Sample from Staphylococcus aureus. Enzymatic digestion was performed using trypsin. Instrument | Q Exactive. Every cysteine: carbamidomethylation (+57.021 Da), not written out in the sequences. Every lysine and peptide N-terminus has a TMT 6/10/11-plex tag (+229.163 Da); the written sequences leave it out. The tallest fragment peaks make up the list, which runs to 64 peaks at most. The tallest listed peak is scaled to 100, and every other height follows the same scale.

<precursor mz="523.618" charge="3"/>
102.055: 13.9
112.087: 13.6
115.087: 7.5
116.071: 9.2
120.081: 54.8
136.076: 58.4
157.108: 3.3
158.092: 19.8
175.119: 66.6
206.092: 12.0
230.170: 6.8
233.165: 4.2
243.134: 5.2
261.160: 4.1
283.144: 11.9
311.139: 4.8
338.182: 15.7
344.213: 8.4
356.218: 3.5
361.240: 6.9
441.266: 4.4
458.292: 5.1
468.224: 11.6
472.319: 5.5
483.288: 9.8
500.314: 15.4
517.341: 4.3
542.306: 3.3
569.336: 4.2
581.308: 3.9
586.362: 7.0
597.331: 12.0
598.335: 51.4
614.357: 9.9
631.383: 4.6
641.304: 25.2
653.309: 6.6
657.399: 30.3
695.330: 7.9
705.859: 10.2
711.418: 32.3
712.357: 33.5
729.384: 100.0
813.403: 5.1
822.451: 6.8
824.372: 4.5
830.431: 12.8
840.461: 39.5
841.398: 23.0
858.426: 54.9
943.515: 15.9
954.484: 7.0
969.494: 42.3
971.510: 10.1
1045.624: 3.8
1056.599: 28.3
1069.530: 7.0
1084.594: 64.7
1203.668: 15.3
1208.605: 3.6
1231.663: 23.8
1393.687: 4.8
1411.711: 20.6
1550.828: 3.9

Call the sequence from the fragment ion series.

The precursor has m/z 523.618 and charge 3+, which gives a neutral mass of 1567.832 Da.

y ions, from the C-terminus, starting at water plus a proton (19.018):
y1 175.119: +156.101 = R
y2 338.182: +163.063 = Y
y4 598.335: +260.153 = possibly F + L/I (order not shown)
y5 711.418: +113.083 = L/I
y6 840.461: +129.043 = E
y8 1069.530: +229.069 = possibly D + N (order not shown)
Last y -> MH+ (whole peptide): 499.31 = possibly N + R, after taking off the terminal +229.16 (order not shown)

b series, N-terminal residue first, counted from a proton (1.007):
b1 344.213: +343.206 = N with the terminal +229.16
b2 500.314: +156.101 = R
b3 614.357: +114.043 = N
b4 729.384: +115.027 = D
b5 858.426: +129.042 = E
b6 971.510: +113.084 = L/I
b7 1084.594: +113.084 = L/I
b8 1231.663: +147.069 = F
How far from the last b ion to MH+ minus water? 319.17 = possibly R + Y (order not shown)

The peptide in the match is NRNDELLFYR, at 1567.831 Da by calculation. These steps cannot tell L from I.

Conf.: 0.99
Ions assigned: 102.055: immonium E; 112.087: immonium R-NH3; 120.081: immonium F; 136.076: immonium Y; 157.108: y1-H2O; 158.092: y1-NH3; 175.119: y1; 230.170: whole tag; 233.165: internal LF-CO; 243.134: internal EL; 261.160: internal LF; 283.144: internal FY-CO; 311.139: internal FY; 338.182: y2; 344.213: b1; 356.218: internal ELL; 468.224: y3-NH3; 472.319: a2; 483.288: b2-NH3; 500.314: b2; 581.308: y4-NH3; 586.362: a3; 597.331: b3-NH3; 598.335: y4; 614.357: b3; 711.418: y5; 712.357: b4-NH3; 729.384: b4; 822.451: y6-H2O; 830.431: a5; 840.461: y6; 841.398: b5-NH3; 858.426: b5; 943.515: a6; 954.484: b6-NH3; 971.510: b6; 1056.599: a7; 1069.530: y8; 1084.594: b7; 1203.668: a8; 1208.605: y9-NH3; 1231.663: b8